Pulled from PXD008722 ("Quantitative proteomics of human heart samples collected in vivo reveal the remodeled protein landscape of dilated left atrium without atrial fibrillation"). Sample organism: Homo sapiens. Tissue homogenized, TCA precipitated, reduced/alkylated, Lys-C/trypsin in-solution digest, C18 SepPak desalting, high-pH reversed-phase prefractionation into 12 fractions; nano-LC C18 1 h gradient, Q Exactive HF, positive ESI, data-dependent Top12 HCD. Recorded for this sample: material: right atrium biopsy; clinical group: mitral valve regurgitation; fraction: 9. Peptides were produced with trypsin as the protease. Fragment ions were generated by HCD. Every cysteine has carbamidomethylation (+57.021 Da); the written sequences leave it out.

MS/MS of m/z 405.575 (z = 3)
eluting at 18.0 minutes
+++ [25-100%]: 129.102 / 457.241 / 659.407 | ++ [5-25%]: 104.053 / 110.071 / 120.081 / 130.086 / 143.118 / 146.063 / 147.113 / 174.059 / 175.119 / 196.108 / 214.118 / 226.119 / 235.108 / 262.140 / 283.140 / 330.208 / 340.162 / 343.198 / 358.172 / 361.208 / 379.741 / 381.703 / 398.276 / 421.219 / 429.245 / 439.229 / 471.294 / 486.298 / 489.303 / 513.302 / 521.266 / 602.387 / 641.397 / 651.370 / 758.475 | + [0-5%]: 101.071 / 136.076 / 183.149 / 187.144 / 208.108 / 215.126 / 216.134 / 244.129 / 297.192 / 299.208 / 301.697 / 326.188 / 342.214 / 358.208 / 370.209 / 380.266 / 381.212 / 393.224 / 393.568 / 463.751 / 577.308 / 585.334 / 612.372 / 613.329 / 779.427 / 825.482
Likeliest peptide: (+27.99)-SKGGVVGIKVDK
Est. probability: 90%
PTMs: formylation on the N-terminus; Chemical formula: C53H95N15O17; Organism: Homo sapiens
Peak identities: 129.102: y1-H2O | 659.407: y6 | 457.241: b5 | 489.303: y4 | 361.208: y3 | 429.245: a5 | 262.140: y2 | 398.276: int VGIK | 130.086: y1-NH3 | 147.113: y1 | 758.475: y7 | 214.118: int GGV | 439.229: b5-H2O | 226.119: b2-H2O | 358.172: b4 | 379.741: y7^2+ | 486.298: y10^2+ | 343.198: y3-H2O | 283.140: b3-H2O | 471.294: y4-H2O | 330.208: y6^2+ | 602.387: y5 | 340.162: b4-H2O | 641.397: y6-H2O | 342.214: int KGGV | 299.208: int GIK | 216.134: a2 | 244.129: b2 | 585.334: a7 | 613.329: b7 | 301.697: y5^2+